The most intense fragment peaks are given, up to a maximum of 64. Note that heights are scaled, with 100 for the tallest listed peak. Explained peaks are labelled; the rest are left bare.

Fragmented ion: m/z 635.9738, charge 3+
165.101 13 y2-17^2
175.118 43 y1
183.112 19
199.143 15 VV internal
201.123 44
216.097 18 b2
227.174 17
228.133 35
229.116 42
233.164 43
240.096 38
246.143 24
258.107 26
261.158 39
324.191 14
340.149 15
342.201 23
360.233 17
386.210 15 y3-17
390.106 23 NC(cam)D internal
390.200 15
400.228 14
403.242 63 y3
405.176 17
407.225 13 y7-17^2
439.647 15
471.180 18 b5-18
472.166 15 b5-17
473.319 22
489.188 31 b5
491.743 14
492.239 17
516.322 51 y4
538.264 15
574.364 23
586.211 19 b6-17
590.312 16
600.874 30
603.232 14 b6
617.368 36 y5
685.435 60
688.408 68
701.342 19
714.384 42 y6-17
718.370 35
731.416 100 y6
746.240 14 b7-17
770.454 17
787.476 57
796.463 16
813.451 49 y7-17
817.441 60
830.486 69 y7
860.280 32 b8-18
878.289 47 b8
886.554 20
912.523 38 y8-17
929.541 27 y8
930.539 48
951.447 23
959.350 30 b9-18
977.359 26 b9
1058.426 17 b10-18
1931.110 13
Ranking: {"QSSGENC(cam)DVVVNTLGK(carb)R": "90%"}
PTMs: carbamidomethylation on C7 and carbamylation on K16 | Theoretical neutral mass: 1904.9010 Da | Mass error: -0.8 ppm | Source protein: Polymeric immunoglobulin receptor (PIGR, P01833) | Protein's organism: Homo sapiens

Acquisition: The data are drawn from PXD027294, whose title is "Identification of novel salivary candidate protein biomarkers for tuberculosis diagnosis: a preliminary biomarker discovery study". Organism: Homo sapiens. The sample: material: saliva. Cleaved with trypsin. Instrument = Q Exactive; fragmentation = HCD.